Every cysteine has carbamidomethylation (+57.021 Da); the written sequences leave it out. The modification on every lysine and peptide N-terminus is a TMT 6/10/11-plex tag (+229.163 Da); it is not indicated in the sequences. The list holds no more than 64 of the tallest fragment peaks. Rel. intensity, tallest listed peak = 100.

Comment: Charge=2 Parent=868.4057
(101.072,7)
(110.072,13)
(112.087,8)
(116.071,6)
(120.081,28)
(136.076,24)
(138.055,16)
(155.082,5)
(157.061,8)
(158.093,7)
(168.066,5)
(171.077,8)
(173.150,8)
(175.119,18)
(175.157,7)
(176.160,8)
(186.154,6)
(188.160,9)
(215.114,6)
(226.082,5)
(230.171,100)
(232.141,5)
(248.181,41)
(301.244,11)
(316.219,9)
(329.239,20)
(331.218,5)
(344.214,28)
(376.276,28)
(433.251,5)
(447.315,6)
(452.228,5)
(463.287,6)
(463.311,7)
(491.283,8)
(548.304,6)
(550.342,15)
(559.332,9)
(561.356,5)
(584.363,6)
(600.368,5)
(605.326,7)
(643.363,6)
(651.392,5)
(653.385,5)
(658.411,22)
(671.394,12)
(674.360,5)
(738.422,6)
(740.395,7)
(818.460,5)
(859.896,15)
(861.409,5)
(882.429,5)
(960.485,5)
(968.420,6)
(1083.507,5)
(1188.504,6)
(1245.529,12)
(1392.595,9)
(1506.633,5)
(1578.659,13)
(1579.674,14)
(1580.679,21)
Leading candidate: NFGGYGGSNNSGYGR (secure)
Chemical formula: C71[13C]4H107N22[15N]O25 | Error: +3.2 ppm | Protein match: Heterogeneous nuclear ribonucleoprotein A1a (hnrnpa1b, I3K2T0) | Precursor neutral mass: 1734.797 Da | Stretches of unproven order: S8-N9, N10-S11, G12-Y13
Identified fragments: 230.171 = cleaved tag, 344.214 = b1, 120.081 = imm. F, 136.076 = imm. Y, 175.119 = y1, 859.896 = prec-NH3(2+), 1245.529 = y13, 1392.595 = y14, 316.219 = a1, 491.283 = b2, 112.087 = imm. R-NH3, 158.093 = y1-NH3, 605.326 = b4, 548.304 = b3, 968.420 = y10, 215.114 = y2-NH3, 1188.504 = y12, 463.287 = a2, 452.228 = y4, 882.429 = b7, 232.141 = y2, 1083.507 = b9

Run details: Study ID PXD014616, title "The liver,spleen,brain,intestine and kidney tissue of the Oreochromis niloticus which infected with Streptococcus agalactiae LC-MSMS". The biological material was derived from Oreochromis niloticus niloticus. The protease here was trypsin. Fragmentation was carried out by HCD, with Q Exactive as the instrument.